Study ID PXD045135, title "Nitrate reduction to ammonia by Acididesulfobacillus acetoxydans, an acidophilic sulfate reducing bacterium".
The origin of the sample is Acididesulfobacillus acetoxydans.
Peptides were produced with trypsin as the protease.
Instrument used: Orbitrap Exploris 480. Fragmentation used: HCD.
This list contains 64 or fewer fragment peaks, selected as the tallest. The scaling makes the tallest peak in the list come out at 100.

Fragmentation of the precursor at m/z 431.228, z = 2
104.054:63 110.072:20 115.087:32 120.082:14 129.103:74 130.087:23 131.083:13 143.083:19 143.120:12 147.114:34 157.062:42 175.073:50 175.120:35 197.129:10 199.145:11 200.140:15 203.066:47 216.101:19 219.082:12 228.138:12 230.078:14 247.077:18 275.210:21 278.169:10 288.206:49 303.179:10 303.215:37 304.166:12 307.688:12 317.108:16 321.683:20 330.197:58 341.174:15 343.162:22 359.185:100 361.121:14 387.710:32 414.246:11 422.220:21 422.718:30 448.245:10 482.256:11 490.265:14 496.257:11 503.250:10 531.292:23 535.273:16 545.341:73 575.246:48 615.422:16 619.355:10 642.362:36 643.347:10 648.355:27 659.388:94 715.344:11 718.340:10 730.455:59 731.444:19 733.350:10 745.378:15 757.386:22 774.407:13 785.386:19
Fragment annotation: 147.114 (y1 +K), 303.215 (y2 +R), 545.341 (y4 +LE), 659.388 (y5 +N), 330.197 (y5++), 774.407 (y6 +D), 387.710 (y6++), 203.066 (b2 +SD), 317.108 (b3 +N), 715.344 (b6 +LER), 129.103 (y1-H2O), 130.087 (y1-NH3), 414.246 (y3-H2O), 642.362 (y5-NH3), 321.683 (y5-NH3++), 757.386 (y6-NH3), 175.073 (a2), 422.220 (parent-H2O++), 422.718 (parent-NH3++), 343.162 (internal DNL)
Peptide matches:
- SDNLERK (prob. 95%)
Molecular formula: C34H60N12O14 | Intensity explained: 43% | Cleavages seen: 5 of 6 | Protein: CRISPR associated protein Cas6 (DEACI_0128, A0A8S0W543) | Position in protein: 179-185 | Precursor neutral mass: 860.441 Da | Termini: one end was not made by the enzyme | Order not shown by the fragments: L4-E5